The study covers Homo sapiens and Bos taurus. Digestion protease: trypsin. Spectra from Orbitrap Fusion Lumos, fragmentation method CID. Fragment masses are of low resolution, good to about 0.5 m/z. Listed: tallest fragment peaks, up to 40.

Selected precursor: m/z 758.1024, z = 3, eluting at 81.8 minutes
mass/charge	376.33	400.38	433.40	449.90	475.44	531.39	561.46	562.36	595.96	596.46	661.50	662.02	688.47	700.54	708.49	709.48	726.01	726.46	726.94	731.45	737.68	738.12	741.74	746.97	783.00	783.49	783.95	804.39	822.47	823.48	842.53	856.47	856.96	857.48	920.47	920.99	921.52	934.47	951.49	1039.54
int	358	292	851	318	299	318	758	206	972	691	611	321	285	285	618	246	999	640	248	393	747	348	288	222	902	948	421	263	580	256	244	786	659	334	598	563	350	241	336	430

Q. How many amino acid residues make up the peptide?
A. The peptide is 13 residues long.

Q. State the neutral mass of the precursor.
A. It comes to 2271.285 Da, via (m/z − 1.00728) × 3.

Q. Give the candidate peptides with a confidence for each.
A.
#1 [TMT6plex]-K[TMT6plex]VIVYEMENFQGK[TMT6plex] (very strong)

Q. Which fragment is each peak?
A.
  376.33 y1
  400.38 b3^2
  433.40 y2
  449.90 b4^2
  531.39 b5^2
  561.46 y3
  562.36 y3 13C
  595.96 b6^2
  661.50 b7^2
  708.49 y4
  709.48 y4 13C
  726.01 b8^2
  737.68 y10^2
  783.00 b9^2
  804.39 y5-H2O
  822.47 y5
  823.48 y5 13C
  856.47 b10^2
  920.47 b11^2
  934.47 y6-NH3
  951.49 y6

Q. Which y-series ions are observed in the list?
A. y1, y2, y3, y4, y5, y6 and y10.

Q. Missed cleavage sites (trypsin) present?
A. 1 missed: after K1.

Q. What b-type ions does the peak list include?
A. b3, b4, b5, b6, b7, b8, b9, b10 and b11.